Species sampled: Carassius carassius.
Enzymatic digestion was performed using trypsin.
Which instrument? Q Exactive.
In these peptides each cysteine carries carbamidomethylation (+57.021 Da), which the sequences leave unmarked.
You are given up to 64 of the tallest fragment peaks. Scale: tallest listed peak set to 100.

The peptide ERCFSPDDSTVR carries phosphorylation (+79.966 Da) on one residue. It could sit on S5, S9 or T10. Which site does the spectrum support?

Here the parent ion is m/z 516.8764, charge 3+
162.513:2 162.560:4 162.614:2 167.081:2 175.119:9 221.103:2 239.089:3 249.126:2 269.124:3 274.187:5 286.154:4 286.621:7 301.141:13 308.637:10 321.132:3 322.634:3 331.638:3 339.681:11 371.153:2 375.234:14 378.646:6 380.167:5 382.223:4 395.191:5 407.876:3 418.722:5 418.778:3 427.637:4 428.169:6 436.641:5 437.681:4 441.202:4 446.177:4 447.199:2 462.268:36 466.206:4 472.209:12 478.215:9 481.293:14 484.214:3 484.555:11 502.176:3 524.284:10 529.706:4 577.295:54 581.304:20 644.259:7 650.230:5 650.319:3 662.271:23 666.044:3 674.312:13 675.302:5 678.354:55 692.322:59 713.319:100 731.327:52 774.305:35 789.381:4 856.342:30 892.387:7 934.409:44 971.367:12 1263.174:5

Localized to S5: ERCFS[+79.9663]PDDSTVR. Fits S5, not S9: y4 at 462.268, y5 at 577.295 and y6 at 692.322. A fit to y4 at 462.268, y5 at 577.295 and y6 at 692.322 is obtained with S5 and not with T10.

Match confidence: 99%
Fragment ions: 175.12 (y1) | 269.12 (b2-NH3) | 274.19 (y2) | 286.15 (b2) | 331.64 (b5-H3PO4^2+) | 375.23 (y3) | 380.17 (b6-H3PO4^2+) | 395.19 (y7^2+) | 428.17 (b3-H2O) | 437.68 (b7-H3PO4^2+) | 446.18 (b3) | 462.27 (y4) | 484.21 (parent-H3PO4^3+) | 577.30 (y5) | 662.27 (b5-H3PO4) | 674.31 (y6-H2O) | 675.30 (y6-NH3) | 692.32 (y6) | 789.38 (y7)